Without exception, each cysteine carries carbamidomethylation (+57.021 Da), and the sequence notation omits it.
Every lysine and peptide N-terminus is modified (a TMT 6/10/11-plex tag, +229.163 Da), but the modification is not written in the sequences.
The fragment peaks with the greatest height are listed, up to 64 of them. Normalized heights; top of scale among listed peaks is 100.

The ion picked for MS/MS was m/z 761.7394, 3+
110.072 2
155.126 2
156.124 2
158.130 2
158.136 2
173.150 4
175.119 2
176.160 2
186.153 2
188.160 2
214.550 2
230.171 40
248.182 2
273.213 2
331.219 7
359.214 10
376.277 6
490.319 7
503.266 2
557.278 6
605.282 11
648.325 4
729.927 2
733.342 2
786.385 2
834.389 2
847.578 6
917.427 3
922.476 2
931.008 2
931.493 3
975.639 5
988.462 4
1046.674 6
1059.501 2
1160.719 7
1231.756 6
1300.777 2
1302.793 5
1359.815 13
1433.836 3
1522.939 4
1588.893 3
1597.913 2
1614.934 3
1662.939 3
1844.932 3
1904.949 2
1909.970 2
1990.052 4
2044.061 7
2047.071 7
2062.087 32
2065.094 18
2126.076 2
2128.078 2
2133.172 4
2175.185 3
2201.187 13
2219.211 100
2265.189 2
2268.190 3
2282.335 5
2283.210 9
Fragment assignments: 376.28 = y1 | 490.32 = y2 | 847.58 = y3 | 975.64 = y4 | 1046.67 = y5 | 1160.72 = y6 | 1231.76 = y7 | 1302.79 = y8 | 359.21 = b1 | 605.28 = b3 | 733.34 = b4 | 834.39 = b5 | 1614.93 = y11-CH4SO | 917.43 = b6-CH4SO | 988.46 = b7-CH4SO | 1059.50 = b8-CH4SO | 331.22 = a1 | 2283.21 = prec | 230.17 = whole tag
Proposed sequence: EMDQTM(+15.99)AANAQKNK (confidence 99%)
PTMs: oxidation on M6
Chemical formula: C86[13C]12H166N23[15N]3O31S2
Bonds covered: 12 of 13
Measured neutral mass: 2282.196 Da

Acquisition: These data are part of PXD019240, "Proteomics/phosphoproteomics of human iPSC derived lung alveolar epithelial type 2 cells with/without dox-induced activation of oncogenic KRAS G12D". Organism of origin: Homo sapiens. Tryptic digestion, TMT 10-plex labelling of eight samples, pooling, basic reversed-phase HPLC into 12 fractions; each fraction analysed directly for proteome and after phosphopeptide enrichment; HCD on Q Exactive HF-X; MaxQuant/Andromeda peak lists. Recorded for this sample: strain: iPSC line with NKX2-1 GFP and SFTPC tdTomato reporters; material: iPSC-derived alveolar epithelial type 2 cells; genotype: doxycycline-inducible KRAS G12D in AAVS1; extract: whole proteome; tmt mix: doxycycline vs vehicle. The sample was digested using trypsin. The peptides were measured on Q Exactive HF-X. The software merged each recognised isotope cluster into one peak at charge 1.